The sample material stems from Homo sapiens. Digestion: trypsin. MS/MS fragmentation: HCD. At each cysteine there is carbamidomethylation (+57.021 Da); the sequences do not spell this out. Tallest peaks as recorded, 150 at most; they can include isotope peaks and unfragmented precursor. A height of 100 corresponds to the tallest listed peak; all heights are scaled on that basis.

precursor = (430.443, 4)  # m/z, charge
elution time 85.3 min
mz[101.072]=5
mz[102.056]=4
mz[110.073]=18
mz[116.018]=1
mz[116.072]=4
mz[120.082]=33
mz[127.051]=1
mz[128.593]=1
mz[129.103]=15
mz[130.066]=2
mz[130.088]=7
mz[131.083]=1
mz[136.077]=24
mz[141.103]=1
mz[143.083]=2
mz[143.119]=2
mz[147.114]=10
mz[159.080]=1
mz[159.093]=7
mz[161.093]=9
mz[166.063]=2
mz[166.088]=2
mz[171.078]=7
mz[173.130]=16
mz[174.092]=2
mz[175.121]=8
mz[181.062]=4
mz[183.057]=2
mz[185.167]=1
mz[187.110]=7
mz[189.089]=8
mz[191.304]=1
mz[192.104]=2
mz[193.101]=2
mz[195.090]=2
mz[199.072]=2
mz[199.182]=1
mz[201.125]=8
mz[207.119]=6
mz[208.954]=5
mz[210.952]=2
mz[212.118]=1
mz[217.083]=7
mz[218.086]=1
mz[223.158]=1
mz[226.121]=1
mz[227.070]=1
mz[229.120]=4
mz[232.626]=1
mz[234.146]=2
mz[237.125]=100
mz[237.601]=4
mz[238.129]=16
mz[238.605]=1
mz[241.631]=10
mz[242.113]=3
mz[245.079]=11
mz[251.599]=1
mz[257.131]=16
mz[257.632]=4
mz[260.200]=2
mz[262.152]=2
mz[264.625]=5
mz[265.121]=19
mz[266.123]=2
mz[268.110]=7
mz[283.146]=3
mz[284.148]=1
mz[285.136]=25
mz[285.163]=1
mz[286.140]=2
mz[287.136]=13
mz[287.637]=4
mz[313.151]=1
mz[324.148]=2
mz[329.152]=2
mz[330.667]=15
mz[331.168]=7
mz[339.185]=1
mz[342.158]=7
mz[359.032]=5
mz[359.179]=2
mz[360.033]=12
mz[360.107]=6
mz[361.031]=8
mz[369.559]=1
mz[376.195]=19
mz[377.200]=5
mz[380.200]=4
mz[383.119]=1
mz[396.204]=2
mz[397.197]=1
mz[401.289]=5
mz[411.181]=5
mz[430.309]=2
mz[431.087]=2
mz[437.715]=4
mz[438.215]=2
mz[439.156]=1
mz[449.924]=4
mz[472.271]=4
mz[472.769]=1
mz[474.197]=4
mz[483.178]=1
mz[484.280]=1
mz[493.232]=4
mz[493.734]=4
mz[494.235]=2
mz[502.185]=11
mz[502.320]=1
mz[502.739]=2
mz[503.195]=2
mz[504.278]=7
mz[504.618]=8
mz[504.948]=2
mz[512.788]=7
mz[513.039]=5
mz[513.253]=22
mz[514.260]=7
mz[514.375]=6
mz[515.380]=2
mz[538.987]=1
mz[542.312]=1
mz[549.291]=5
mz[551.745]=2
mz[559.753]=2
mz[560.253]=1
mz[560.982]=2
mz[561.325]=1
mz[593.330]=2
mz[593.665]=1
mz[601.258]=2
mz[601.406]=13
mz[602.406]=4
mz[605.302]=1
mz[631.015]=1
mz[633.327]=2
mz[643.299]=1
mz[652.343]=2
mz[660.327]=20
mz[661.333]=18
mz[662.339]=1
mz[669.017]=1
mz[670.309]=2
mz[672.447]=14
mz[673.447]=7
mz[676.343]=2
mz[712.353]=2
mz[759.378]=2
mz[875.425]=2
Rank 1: FHGCVDEDVFHNSR
How sure: confident, 99%
Mods: only the fixed ones | Matched intensity: 31% | Bonds covered: 11 of 13 | Species: Homo sapiens | Precursor neutral mass: 1717.743 Da
Peaks accounted for: immonium E 102.056, immonium H 110.073, immonium F 120.082, y1 175.121, b4^2+ 251.599, y4^2+ 257.131, y4^2+ isotope 257.632, y2 262.152, b2 285.136, b2 isotope 286.140, b3-H2O 324.148, y5^2+ 330.667, y5^2+ isotope 331.168, b3 342.158, DED internal 360.107, y3 376.195, y3 isotope 377.200, y6^2+ 380.200, y7^2+ 437.715, y7^2+ isotope 438.215, a4 474.197, y8-H2O^2+ 493.232, y8-H2O^2+ isotope 493.734, y8-H2O^2+ 2nd isotope 494.235, b4 502.185, y4 513.253, y4 isotope 514.260, y9^2+ 559.753, y9^2+ isotope 560.253, b5 601.258, y5-NH3 643.299, y5 660.327